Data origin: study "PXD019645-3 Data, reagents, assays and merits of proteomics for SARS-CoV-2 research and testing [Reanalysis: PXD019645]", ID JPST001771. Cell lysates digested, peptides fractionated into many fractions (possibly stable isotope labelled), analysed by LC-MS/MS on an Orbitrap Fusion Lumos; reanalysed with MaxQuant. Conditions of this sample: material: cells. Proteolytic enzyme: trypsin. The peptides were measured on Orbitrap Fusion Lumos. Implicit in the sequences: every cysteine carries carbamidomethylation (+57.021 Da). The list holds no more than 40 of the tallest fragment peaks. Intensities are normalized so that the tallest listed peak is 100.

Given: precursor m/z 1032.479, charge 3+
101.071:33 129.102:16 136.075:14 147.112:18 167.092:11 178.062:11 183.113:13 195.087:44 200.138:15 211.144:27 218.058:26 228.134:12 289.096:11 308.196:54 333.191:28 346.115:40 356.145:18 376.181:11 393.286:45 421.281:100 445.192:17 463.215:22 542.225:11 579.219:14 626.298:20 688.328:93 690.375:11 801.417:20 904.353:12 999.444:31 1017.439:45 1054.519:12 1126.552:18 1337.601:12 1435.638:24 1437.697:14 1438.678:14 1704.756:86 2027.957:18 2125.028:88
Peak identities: 147.112 (y1), 333.191 (y2), 688.328 (y5), 801.417 (y6), 1126.552 (y9), 1435.638 (y12), 1704.756 (y15), 2027.957 (y18), 2125.028 (y19), 218.058 (b2), 346.115 (b3), 129.102 (y1-H2O), 1054.519 (y19-NH3 2+), 167.092 (int. GH-CO), 195.087 (int. GH), 200.138 (int. QV-CO), 211.144 (int. PL), 228.134 (int. QV), 289.096 (int. CQ), 308.196 (int. PPL), 356.145 (int. PEE), 421.281 (int. PPLI), 463.215 (int. VEFS), 542.225 (int. PEEW), 101.071 (Q immonium), 136.075 (Y immonium)
Peptide call: GCQVEFSYPPLIPGDGHDSHTLPEEWK, probability 0.90
PTMs: only the fixed ones | Elemental formula: C139H199N35O44S | Monoisotopic mass: 3094.4131 Da | Observed mass: 3094.415 Da | Stretches of unproven order: G1-C2, V4-Y8, P10-I12, P13-D15, G16-D18, S19-T21, P23-E25